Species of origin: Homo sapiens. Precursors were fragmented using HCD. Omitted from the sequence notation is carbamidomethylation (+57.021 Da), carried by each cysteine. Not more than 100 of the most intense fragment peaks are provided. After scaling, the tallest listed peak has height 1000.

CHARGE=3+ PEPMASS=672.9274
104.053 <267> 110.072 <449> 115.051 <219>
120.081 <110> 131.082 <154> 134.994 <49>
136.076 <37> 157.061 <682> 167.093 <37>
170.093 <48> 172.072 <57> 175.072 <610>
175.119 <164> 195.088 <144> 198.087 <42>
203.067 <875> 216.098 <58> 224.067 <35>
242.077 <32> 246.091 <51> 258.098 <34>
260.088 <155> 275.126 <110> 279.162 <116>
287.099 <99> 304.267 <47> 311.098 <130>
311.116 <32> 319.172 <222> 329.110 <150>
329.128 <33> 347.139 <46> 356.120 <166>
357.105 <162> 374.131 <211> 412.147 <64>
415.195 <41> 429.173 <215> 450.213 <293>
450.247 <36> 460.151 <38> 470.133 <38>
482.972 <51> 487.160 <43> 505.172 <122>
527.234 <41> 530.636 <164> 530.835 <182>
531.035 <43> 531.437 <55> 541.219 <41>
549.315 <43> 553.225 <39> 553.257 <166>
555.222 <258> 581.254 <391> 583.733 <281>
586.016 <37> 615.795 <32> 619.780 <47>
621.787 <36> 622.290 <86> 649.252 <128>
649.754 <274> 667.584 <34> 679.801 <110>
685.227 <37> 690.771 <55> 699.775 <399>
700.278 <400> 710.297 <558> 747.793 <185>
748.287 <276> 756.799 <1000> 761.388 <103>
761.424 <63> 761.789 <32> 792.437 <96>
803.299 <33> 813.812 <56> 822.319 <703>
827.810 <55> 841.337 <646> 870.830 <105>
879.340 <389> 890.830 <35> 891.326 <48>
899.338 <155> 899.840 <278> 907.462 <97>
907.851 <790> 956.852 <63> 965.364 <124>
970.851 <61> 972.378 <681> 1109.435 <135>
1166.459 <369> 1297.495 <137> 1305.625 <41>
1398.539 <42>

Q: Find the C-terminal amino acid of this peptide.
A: R, arginine.

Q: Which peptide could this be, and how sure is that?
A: SN[+0.9840]GNMNTMGHMMEMMGSR
Estimated probability: 99%

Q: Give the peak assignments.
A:
104.053 → M immonium
110.072 → H immonium
167.093 → internal-GH-CO
172.072 → internal-GN
175.072 → a2
175.119 → y1
195.088 → internal-GH
198.087 → internal-NT-H2O
203.067 → b2
216.098 → internal-NT
242.077 → b3-H2O
246.091 → internal-NM
260.088 → b3
287.099 → internal-N[+0.9840]GN
319.172 → y3
347.139 → y6-NH3^2
356.120 → b4-H2O
357.105 → b4-NH3
374.131 → b4
450.213 → y4
487.160 → b5-H2O
505.172 → b5
555.222 → y9^2
581.254 → y5
583.733 → y10^2
649.252 → y11^2
690.771 → y12-H2O^2
699.775 → y12^2
700.278 → y12^2 iso1
710.297 → y6
747.793 → y13-H2O^2
748.287 → y13-NH3^2
756.799 → y13^2
813.812 → y14-NH3^2
822.319 → y14^2
841.337 → y7
870.830 → y15-NH3^2
879.340 → y15^2
899.338 → y16-NH3^2
899.840 → y16-NH3^2 iso1
907.851 → y16^2
956.852 → y17-NH3^2
965.364 → y17^2
972.378 → y8
1109.435 → y9
1166.459 → y10
1297.495 → y11
1398.539 → y12

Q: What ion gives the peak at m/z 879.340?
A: Ion y15^2 is the peak at m/z 879.340: the last 15 residues (NMNTMGHMMEMMGSR), charge 2+.